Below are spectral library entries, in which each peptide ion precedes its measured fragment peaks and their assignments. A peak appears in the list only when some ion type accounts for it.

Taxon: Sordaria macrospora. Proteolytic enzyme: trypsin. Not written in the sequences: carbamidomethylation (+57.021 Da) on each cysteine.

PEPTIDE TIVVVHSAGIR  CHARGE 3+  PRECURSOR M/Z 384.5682
  86.097 36 [immonium L/I]
  101.071 12 [int. AG-CO]
  110.072 21 [immonium H]
  129.066 3 [int. AG]
  158.092 3 [y1-NH3]
  171.149 26 [int. VV-CO]
  175.119 13 [y1]
  185.164 4 [int. IV-CO]
  187.144 100 [a2]
  197.128 1 [b2-H2O]
  199.144 23 [int. VV]
  209.140 4 [int. VH-CO]
  213.159 3 [int. IV]
  215.139 9 [b2]
  225.098 2 [int. HS]
  237.134 10 [int. VH]
  288.204 2 [y2]
  311.673 6 [y6-H2O(2+)]
  320.679 22 [y6(2+)]
  345.225 1 [y3]
  361.207 4 [y7-H2O(2+)]
  370.214 10 [y7(2+)]
  416.260 7 [y4]
  419.748 6 [y8(2+)]
  469.283 9 [y9(2+)]
  503.294 41 [y5]
  622.340 2 [y6-H2O]
  640.352 35 [y6]
  739.422 30 [y7]
Probability: 99%

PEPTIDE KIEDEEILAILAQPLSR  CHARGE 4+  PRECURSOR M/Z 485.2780
  157.134 16 [int. LA-CO]
  175.119 5 [y1]
  183.149 5 [int. PL-CO]
  185.128 18 [int. LA]
  199.180 8 [int. IL-CO]
  200.103 1 [int. AQ]
  211.143 2 [int. PL]
  227.175 7 [int. IL]
  236.647 15 [y4(2+)]
  245.124 3 [y2-NH3]
  262.151 11 [y2]
  291.671 3 [y5-H2O(2+)]
  298.177 1 [int. PLS]
  298.211 19 [int. ILA]
  313.188 3 [int. LAQ]
  356.109 1 [int. EDE-H2O]
  369.249 8 [int. AILA]
  371.229 3 [b3]
  374.120 1 [int. EDE]
  375.234 8 [y3]
  411.295 3 [int. ILAI]
  454.276 3 [y4-H2O]
  455.259 7 [y4-NH3]
  472.288 100 [y4]
  487.202 1 [int. IEDE]
  503.161 3 [int. EDEE]
  583.323 8 [y5-NH3]
  597.284 2 [b5-H2O]
  600.346 10 [y5]
  615.302 8 [b5]
  654.352 6 [y6-NH3]
  671.383 39 [y6]
  716.341 5 [a6]
  726.324 6 [b6-H2O]
  744.342 43 [b6]
  767.438 2 [y7-NH3]
  784.466 36 [y7]
  839.407 5 [b7-H2O]
  857.426 31 [b7]
  897.543 5 [y8]
  968.585 2 [y9]
  970.503 9 [b8]
  1041.550 33 [b9]
  1154.637 8 [b10]
Probability: 99%

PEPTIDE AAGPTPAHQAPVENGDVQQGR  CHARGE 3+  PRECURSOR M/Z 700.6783
  169.134 24 [int. PV-CO]
  171.113 13 [int. PT-CO]
  175.118 6 [y1]
  197.129 15 [int. PV]
  199.108 14 [int. PT]
  232.140 9 [y2]
  238.119 6 [int. GPT-H2O]
  256.130 11 [int. GPT]
  326.168 11 [int. PVE]
  343.174 5 [y3-NH3]
  360.200 24 [y3]
  434.213 7 [int. PAHQ]
  471.231 5 [y4-NH3]
  488.258 47 [y4]
  587.327 69 [y5]
  702.351 43 [y6]
  759.376 50 [y7]
  831.407 28 [b9]
  856.390 8 [y8-NH3]
  873.414 100 [y8]
  902.454 36 [b10]
  984.447 16 [y9-H2O]
  985.433 29 [y9-NH3]
  999.494 10 [b11]
  1002.457 83 [y9]
  1084.481 5 [y10-NH3]
  1098.561 8 [b12]
  1101.527 10 [y10]
  1181.543 19 [y11-NH3]
  1198.574 44 [y11]
  1227.624 5 [b13]
  1269.605 9 [y12]
  1685.786 14 [y16-NH3]
Probability: 99%

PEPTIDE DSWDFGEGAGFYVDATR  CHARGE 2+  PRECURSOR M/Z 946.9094
  159.091 42 [immonium W]
  175.071 3 [a2]
  175.119 8 [y1]
  203.066 7 [b2]
  205.096 3 [int. FG]
  235.107 3 [int. DF-CO]
  244.092 1 [int. GEG]
  246.123 2 [int. SW-CO]
  256.107 2 [int. SW-H2O]
  263.103 4 [int. DF]
  274.119 5 [int. SW]
  276.166 5 [y2]
  302.113 21 [int. WD]
  320.126 2 [int. DFG]
  334.139 2 [int. FGE]
  347.203 26 [y3]
  371.134 16 [b3-H2O]
  389.145 11 [b3]
  462.230 20 [y4]
  486.160 7 [b4-H2O]
  504.171 18 [b4]
  561.298 11 [y5]
  633.230 5 [b5-H2O]
  651.234 3 [b5]
  690.244 3 [b6-H2O]
  708.256 3 [b6]
  724.360 24 [y6]
  837.311 1 [b7]
  871.429 12 [y7]
  911.424 2 [y8-NH3]
  928.451 58 [y8]
  999.490 21 [y9]
  1039.481 1 [y10-NH3]
  1056.510 98 [y10]
  1185.553 26 [y11]
  1242.566 100 [y12]
  1389.643 44 [y13]
  1486.651 2 [y14-H2O]
  1504.668 33 [y14]
Probability: 99%